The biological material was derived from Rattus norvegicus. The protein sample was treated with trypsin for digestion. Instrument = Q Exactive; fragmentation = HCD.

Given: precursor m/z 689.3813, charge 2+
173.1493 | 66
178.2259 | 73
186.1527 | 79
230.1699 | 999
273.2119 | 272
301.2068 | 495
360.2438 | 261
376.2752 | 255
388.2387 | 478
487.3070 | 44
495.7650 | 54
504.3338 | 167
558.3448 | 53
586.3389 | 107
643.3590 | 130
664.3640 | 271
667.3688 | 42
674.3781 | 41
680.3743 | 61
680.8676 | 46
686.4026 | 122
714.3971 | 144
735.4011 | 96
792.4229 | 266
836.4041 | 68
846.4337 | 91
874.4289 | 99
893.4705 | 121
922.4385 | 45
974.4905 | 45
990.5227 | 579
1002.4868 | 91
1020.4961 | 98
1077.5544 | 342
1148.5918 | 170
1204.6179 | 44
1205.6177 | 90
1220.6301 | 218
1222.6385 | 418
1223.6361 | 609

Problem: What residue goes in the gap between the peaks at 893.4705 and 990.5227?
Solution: Gap of 97.0522 observed, consistent with residue mass 97.0528 for proline (P).

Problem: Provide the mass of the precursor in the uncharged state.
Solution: Taking the proton mass 1.00728 off the m/z and then multiplying by 2 gives 1376.748 Da.

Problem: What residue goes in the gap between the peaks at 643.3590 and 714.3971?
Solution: A gap of 71.0381 fits alanine (A), residue mass 71.0371.

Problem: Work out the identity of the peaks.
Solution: 376.2752 (y1 +K(+229.16)), 504.3338 (y2 +Q), 664.3640 (y3 +C(+57.02)), 735.4011 (y4 +A), 792.4229 (y5 +G), 893.4705 (y6 +T), 990.5227 (y7 +P), 495.7650 (y7 2+), 1077.5544 (y8 +S), 301.2068 (b1 +(+229.16)-A), 388.2387 (b2 +S), 586.3389 (b4 +PT), 643.3590 (b5 +G), 714.3971 (b6 +A), 874.4289 (b7 +C(+57.02)), 1002.4868 (b8 +Q), 487.3070 (y2-NH3), 273.2119 (a1), 360.2438 (a2), 558.3448 (a4), 686.4026 (a6), 846.4337 (a7), 974.4905 (a8), 680.3743 (prec-H2O 2+), 680.8676 (prec-NH3 2+), 230.1699 (intact tag)

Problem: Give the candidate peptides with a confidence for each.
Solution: (+229.16)-ASPTGAC(+57.02)QK(+229.16)
Estimated confidence: 0.99